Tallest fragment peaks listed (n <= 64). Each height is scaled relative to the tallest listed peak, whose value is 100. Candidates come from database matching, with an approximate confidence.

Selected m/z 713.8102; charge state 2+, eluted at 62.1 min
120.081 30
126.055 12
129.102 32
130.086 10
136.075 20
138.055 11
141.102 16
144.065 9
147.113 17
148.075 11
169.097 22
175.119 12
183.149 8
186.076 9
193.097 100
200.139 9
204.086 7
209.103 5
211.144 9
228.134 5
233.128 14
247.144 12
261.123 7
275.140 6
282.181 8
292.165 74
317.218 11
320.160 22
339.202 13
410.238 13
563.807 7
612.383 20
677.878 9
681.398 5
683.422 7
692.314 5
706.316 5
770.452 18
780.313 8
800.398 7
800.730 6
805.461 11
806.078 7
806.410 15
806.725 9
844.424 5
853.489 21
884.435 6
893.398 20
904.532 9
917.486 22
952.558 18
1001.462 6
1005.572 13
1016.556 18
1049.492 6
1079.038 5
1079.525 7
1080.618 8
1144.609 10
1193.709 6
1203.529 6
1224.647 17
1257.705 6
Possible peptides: {"FDDGVLDDDYPR": "90%"}
Mods: none
Theoretical neutral mass: 1425.6048 Da
Error: +0.7 ppm
Intensity explained: 11%
Bond coverage: 4 of 11
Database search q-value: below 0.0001
From protein: Vitronectin a (vtna, A0A8P4GGY1)
Position in protein: 261-272
Organism: Dicentrarchus labrax
Order not fixed by the main ion series: F1-D3, G4-V5, D7-P11
Identified fragments:
120.081 30 immonium F
126.055 12 unassigned
129.102 32 unassigned
130.086 10 unassigned
136.075 20 immonium Y
138.055 11 unassigned
141.102 16 unassigned
144.065 9 unassigned
147.113 17 unassigned
148.075 11 unassigned
169.097 22 unassigned
175.119 12 y1
183.149 8 unassigned
186.076 9 unassigned
193.097 100 unassigned
200.139 9 unassigned
204.086 7 unassigned
209.103 5 unassigned
211.144 9 unassigned
228.134 5 unassigned
233.128 14 unassigned
247.144 12 unassigned
261.123 7 unassigned
275.140 6 unassigned
282.181 8 unassigned
292.165 74 unassigned
317.218 11 unassigned
320.160 22 unassigned
339.202 13 unassigned
410.238 13 unassigned
563.807 7 unassigned
612.383 20 unassigned
677.878 9 unassigned
681.398 5 unassigned
683.422 7 unassigned
692.314 5 unassigned
706.316 5 unassigned
770.452 18 unassigned
780.313 8 y6
800.398 7 unassigned
800.730 6 unassigned
805.461 11 unassigned
806.078 7 unassigned
806.410 15 unassigned
806.725 9 unassigned
844.424 5 unassigned
853.489 21 unassigned
884.435 6 unassigned
893.398 20 y7
904.532 9 unassigned
917.486 22 unassigned
952.558 18 unassigned
1001.462 6 unassigned
1005.572 13 unassigned
1016.556 18 unassigned
1049.492 6 y9
1079.038 5 unassigned
1079.525 7 unassigned
1080.618 8 unassigned
1144.609 10 unassigned
1193.709 6 unassigned
1203.529 6 unassigned
1224.647 17 unassigned
1257.705 6 unassigned

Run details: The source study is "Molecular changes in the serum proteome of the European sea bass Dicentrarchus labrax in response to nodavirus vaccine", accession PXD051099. organism=Dicentrarchus labrax. Recorded for this sample: material: blood serum. Enzyme: trypsin. Data acquired on Orbitrap Exploris 480.